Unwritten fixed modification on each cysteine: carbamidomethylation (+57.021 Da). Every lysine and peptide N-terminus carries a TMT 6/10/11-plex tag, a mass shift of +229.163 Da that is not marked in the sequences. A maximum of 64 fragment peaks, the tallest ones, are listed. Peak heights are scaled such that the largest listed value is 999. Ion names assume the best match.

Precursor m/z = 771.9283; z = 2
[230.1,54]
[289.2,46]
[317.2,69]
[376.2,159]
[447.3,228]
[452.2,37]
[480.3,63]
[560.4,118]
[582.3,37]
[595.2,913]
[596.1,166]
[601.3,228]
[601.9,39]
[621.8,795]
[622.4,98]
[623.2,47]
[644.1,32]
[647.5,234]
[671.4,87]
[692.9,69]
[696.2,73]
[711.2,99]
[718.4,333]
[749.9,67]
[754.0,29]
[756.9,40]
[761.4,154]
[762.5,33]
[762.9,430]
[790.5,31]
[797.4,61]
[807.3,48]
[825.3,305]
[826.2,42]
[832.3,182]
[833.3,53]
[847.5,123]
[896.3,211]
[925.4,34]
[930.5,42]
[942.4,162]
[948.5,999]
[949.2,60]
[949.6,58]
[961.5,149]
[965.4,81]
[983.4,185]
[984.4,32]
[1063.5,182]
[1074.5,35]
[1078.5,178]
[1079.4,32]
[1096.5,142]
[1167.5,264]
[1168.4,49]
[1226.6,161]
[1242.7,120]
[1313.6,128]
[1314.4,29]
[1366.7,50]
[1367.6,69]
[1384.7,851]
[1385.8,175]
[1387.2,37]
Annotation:
| m/z | ion |
|---|---|
| 289.2 | a1 |
| 317.2 | b1 |
| 376.2 | y1 |
| 447.3 | y2 |
| 452.2 | a2 |
| 480.3 | b2 |
| 560.4 | y3 |
| 595.2 | b3 |
| 596.1 | b3 13C |
| 647.5 | y4 |
| 696.2 | b4 |
| 718.4 | y5 |
| 762.9 | precursor-H2O²⁺ |
| 797.4 | a5 |
| 807.3 | b5-H2O |
| 825.3 | b5 |
| 826.2 | b5 13C |
| 847.5 | y6 |
| 896.3 | b6 |
| 930.5 | y7-H2O |
| 948.5 | y7 |
| 965.4 | b7-H2O |
| 983.4 | b7 |
| 984.4 | b7 13C |
| 1063.5 | y8 |
| 1078.5 | b8-H2O |
| 1079.4 | b8-H2O 13C |
| 1096.5 | b8 |
| 1167.5 | b9 |
| 1168.4 | b9 13C |
| 1226.6 | y9 |
Shortlist:
  SYDTEASIAK	99%
Modifications: only the fixed ones; Elemental formula: C62[13C]8H113N13[15N]2O23; Calculated monoisotopic mass: 1541.8343 Da; Error: +5.0 ppm; Bond coverage: 9 of 9; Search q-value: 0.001; Order taken from the database: none

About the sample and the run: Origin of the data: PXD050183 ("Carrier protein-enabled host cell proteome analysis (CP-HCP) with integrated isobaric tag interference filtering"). The material is from Escherichia coli. Cleavage enzyme: trypsin. For these measurements the instrument was Orbitrap Fusion and fragmentation was done by CID. Fragment tolerance: 0.5 m/z.